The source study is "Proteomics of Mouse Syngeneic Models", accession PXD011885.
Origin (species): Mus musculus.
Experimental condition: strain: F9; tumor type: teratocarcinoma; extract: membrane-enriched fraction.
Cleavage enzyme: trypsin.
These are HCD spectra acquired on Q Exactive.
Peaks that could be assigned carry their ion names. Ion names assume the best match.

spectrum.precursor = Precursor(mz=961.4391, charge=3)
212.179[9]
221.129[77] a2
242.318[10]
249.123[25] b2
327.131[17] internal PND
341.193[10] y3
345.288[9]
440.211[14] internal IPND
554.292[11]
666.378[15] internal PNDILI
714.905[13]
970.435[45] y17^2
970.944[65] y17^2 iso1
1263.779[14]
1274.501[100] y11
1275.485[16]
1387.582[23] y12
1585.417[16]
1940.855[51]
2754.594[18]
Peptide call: TFFGDDFIPNDILIGC(+57.02)EEEAEEHGK [uncertain, 60%]